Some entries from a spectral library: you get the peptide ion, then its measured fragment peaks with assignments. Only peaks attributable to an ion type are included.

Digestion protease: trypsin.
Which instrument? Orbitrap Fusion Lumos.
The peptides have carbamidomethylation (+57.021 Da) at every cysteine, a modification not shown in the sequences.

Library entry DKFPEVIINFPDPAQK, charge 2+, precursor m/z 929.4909
{101.070, 27} imm. Q
{120.080, 47} imm. F
{129.102, 260} y1-H2O
{141.102, 30} PA-CO internal
{147.113, 50} y1
{169.098, 35} PA internal
{226.118, 198} b2-H2O
{227.101, 283} b2-NH3
{227.174, 54} II internal
{244.129, 294} b2
{257.161, 69} y2-H2O
{258.145, 119} y2-NH3
{262.117, 35} NF internal
{275.172, 96} y2
{297.155, 137} PAQ internal
{326.170, 419} PEV internal
{341.216, 63} IIN internal
{346.206, 74} y3
{363.202, 92} a3
{373.185, 292} b3-H2O
{374.173, 129} b3-NH3
{391.197, 407} b3
{426.237, 41} y4-NH3
{439.253, 177} PEVI internal
{443.259, 999} y4
{473.236, 71} FPEV internal
{509.237, 47} PDPAQ internal
{552.341, 63} PEVII internal
{655.339, 472} y6
{716.364, 69} b6
{802.413, 186} y7
{829.439, 96} b7
{916.452, 265} y8
{1029.529, 282} y9
{1142.613, 265} y10
{1467.785, 252} y13
P(correct): 0.99

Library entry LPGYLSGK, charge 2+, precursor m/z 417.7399
{127.087, 19} PG-CO internal
{129.102, 109} y1-H2O
{130.086, 36} y1-NH3
{136.075, 54} imm. Y
{147.112, 73} y1
{155.081, 83} PG internal
{183.149, 59} a2
{204.134, 77} y2
{211.143, 36} b2
{291.165, 203} y3
{318.143, 169} PGY internal
{403.233, 59} a4
{404.246, 105} y4
{431.229, 30} b4
{567.313, 73} y5
{624.335, 489} y6
{721.386, 999} y7
P(correct): 0.99

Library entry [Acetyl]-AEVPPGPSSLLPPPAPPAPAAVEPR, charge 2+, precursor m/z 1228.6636
{102.054, 10} imm. E
{114.054, 13} b1
{175.117, 14} y1
{195.112, 14} PP internal
{243.097, 34} b2
{252.133, 44} PPG internal
{266.150, 21} PPA internal
{272.171, 122} y2
{342.165, 26} b3
{363.201, 77} PPPA internal
{401.215, 13} y3
{436.219, 26} PPGPS internal
{498.293, 12} PSSLL internal
{523.251, 14} PPGPSS internal
{731.404, 51} y15-H2O 2+
{739.409, 41} y7
{987.532, 15} y10-NH3
{1004.547, 351} y10
{1172.650, 83} y12
{1269.692, 250} y13
{1349.727, 25} y14-NH3
{1366.743, 999} y14
{1479.831, 34} y15
{2115.145, 305} y22
P(correct): 0.99